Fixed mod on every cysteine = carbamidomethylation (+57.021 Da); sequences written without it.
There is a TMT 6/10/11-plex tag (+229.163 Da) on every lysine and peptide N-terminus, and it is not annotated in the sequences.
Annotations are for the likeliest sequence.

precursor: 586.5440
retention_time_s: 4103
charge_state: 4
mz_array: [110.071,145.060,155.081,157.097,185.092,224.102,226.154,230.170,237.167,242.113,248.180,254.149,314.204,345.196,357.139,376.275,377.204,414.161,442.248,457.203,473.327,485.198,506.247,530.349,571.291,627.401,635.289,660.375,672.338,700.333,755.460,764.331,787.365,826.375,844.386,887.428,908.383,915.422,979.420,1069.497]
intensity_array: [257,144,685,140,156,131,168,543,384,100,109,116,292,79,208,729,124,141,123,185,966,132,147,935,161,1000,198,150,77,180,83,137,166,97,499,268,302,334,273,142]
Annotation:
* 376.275 = y1
* 473.327 = y2
* 237.167 = y2^2+
* 530.349 = y3
* 627.401 = y4
* 314.204 = y4^2+
* 755.460 = y6
* 377.204 = b1
* 506.247 = b2
* 635.289 = b3
* 764.331 = b4
* 908.383 = b6
* 979.420 = b7
* 442.248 = b2-64
* 571.291 = b3-64
* 700.333 = b4-64
* 787.365 = b5-64
* 844.386 = b6-64
* 915.422 = b7-64
* 1069.497 = b9-64
* 145.060 = int. SG
* 155.081 = int. PG
* 157.097 = int. GV
* 185.092 = int. PS
* 224.102 = int. PSG-18
* 242.113 = int. PSG
* 254.149 = int. PGV
* 357.139 = int. PSGN(+0.98)
* 414.161 = int. PSGN(+0.98)G
* 485.198 = int. PSGN(+0.98)GA
* 230.170 = intact tag
Best hit: M(+15.99)EEESGAPGVPSGN(+0.98)GAPGPK - high, 90%
Modified residues: oxidation on M1 and deamidation on N14; Molecular formula: C93[13C]8H161N23[15N]2O36S; Matched intensity: 87%; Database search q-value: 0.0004; Protein match: Heterogeneous nuclear ribonucleoprotein M (HNRNPM, P52272); Protein positions: 18-37; Precursor neutral mass: 2342.147 Da; Stretches of unproven order: S5-G6, P8-N14, G15-A16

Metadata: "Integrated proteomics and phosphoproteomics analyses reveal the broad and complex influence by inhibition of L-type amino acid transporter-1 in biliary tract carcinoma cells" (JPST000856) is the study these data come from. The analysed material came from Homo sapiens. Digestion: trypsin. Measured on Q Exactive.